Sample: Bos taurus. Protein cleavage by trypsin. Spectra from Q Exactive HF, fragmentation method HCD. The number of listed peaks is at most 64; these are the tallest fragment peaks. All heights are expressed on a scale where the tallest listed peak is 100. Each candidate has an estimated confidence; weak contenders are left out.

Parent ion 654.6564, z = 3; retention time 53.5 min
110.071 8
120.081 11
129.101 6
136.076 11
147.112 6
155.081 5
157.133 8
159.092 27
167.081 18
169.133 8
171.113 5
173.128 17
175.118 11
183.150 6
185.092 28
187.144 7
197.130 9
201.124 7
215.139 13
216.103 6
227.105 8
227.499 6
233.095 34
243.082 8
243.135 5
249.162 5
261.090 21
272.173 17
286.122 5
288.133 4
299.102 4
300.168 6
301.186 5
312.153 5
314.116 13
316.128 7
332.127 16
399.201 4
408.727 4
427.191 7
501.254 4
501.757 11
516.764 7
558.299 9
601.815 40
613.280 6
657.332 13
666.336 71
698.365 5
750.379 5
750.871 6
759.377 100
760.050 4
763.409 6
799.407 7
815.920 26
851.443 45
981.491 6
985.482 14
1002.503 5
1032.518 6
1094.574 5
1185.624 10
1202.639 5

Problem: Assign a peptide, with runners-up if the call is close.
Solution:
#1 EMALWESLGETWTRPR (99%)

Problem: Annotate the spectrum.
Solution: 175.118 -> y1, 272.173 -> y2, 408.727 -> y6 2+, 1002.503 -> y8, 501.757 -> y8 2+, 558.299 -> y9 2+, 1202.639 -> y10, 601.815 -> y10 2+, 666.336 -> y11 2+, 759.377 -> y12 2+, 815.920 -> y13 2+, 851.443 -> y14 2+, 261.090 -> b2, 332.127 -> b3, 698.365 -> y5-NH3, 985.482 -> y8-NH3, 657.332 -> y11-H2O 2+, 750.379 -> y12-H2O 2+, 750.871 -> y12-NH3 2+, 243.082 -> b2-H2O, 314.116 -> b3-H2O, 613.280 -> b5-H2O, 233.095 -> a2, 171.113 -> int(LG), 173.128 -> int(SL-CO), 201.124 -> int(SL), 288.133 -> int(TW), 300.168 -> int(LW), 316.128 -> int(WE), 159.092 -> imm. W

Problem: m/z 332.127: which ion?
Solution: Ion b3 is the peak at m/z 332.127: the first 3 residues (EMA), charge 1+.

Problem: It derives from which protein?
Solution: Epidermal growth factor receptor kinase substrate 8-like protein 2 (EPS8L2, G5E5T1), residues 527 to 542.